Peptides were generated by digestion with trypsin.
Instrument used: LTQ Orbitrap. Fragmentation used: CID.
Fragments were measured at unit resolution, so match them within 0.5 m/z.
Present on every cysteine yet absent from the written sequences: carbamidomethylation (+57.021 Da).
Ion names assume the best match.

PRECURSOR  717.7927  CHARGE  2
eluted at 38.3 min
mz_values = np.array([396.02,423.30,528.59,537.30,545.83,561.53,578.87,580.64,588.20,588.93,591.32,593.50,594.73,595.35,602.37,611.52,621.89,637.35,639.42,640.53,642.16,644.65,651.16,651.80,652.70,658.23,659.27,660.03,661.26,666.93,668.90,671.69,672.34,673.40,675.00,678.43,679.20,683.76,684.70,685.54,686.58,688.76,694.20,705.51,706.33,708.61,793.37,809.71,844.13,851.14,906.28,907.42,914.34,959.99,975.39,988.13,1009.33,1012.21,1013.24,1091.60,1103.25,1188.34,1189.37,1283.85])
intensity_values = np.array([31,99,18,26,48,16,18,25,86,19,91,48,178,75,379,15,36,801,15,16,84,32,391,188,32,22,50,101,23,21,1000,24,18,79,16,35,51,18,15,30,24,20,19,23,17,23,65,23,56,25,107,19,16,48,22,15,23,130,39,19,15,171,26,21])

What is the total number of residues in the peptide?
The peptide has 13 residues.

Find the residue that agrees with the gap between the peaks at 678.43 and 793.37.
Spacing 114.94 -> aspartate (D), residue mass 115.03.

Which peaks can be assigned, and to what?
[(423.30, "b4"), (545.83, "b11-H3PO4 2+"), (591.32, "b6"), (594.73, "b11 2+"), (602.37, "b12-H3PO4 2+"), (642.16, "y5"), (651.16, "b12 2+"), (659.27, "y6-H3PO4"), (660.03, "b7-H2O"), (668.90, "precursor-H3PO4 2+"), (678.43, "b7"), (793.37, "b8"), (844.13, "y7"), (906.28, "b9"), (907.42, "b9 iso1"), (914.34, "y9-H3PO4"), (975.39, "b10-H3PO4"), (1012.21, "y9"), (1013.24, "y9 iso1"), (1188.34, "b11"), (1189.37, "b11 iso1")]

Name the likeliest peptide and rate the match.
VHGEPASDLS(ph)DID
How sure: 99%
Competing matches: none

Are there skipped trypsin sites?
Count: 0.

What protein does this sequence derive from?
Bromodomain-containing protein 1 (Brd1, G5E8P1), residues 1046 to 1058.

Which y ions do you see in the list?
y5, y7 and y9.

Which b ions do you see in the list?
b4, b6, b7, b8, b9, b11 and b12.